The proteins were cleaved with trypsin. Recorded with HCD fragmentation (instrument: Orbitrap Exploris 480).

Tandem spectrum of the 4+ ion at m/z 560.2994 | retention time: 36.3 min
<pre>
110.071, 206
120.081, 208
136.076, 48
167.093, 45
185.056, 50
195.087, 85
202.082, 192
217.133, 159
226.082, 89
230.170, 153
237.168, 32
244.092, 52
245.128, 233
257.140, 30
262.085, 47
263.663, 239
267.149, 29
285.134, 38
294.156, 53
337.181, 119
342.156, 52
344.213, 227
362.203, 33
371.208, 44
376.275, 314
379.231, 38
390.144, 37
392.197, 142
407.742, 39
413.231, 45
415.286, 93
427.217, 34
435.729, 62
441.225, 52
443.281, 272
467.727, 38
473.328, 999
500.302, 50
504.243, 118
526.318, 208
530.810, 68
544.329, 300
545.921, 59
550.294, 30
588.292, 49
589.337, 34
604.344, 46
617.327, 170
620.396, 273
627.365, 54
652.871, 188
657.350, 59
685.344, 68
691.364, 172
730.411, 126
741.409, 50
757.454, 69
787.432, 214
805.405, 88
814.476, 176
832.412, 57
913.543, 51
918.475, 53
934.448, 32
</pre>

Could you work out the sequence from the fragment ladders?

The neutral mass calculated from the precursor m/z 560.2994 and charge 4+ is 2237.168 Da.

Starting from water plus a proton (19.018), the y series reads from the C-terminus:
y1 376.275: +357.257 = K(+229.16)
y2 473.328: +97.053 = P
y3 620.396: +147.068 = F
y4 757.454: +137.058 = H
y5 814.476: +57.022 = G
y6 913.543: +99.067 = V
Last y ion to whole peptide (MH+): 1324.63 = a gap, left open

b series | from N-terminus | start H+ (1.007):
b1 344.213: +343.206 = N with the terminal +229.16
b2 443.281: +99.068 = V
b3 544.329: +101.048 = T
b4 691.364: +147.035 = M(+15.99)
b5 805.405: +114.041 = N
b6 934.448: +129.043 = E

b 934.448 plus y 913.543 differs from the neutral mass plus two protons by 391.19 = a gap, left open

Putting the steps together: [TMT6plex]-NVTM[Oxidation]NE<gap 391.19>VGHFPK[TMT6plex]. This is not a full sequence.

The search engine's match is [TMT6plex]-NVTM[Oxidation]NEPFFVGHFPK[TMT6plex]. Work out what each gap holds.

PFF accounts for the 391.19 gap (calc. 391.190).
Whole peptide: calculated 2237.171 Da, measured 2237.168.

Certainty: very strong
Peak annotations:
473.328	y2
376.275	y1
544.329	b3
620.396	y3
443.281	b2
245.128	internal-PF
344.213	b1
526.318	b3-18
120.081	Imm-F
110.071	Imm-H
652.871	y9(2+)
814.476	y5
691.364	b4
217.133	internal-PF-28
230.170	intact tag
392.197	internal-PFF
415.286	a2
226.082	internal-NE-18
805.405	b5
195.087	internal-GH
757.454	y4
685.344	internal-PFFVGH
530.810	y7(2+)
627.365	b4-64
294.156	internal-VGH
441.225	internal-FVGH
342.156	internal-GHF
244.092	internal-NE
913.543	y6
741.409	b5-64
262.085	internal-M[Oxidation]N
604.344	y8(2+)
167.093	internal-GH-28
407.742	y5(2+)
379.231	y4(2+)
285.134	internal-HF
237.168	y2(2+)
934.448	b6
257.140	internal-HF-28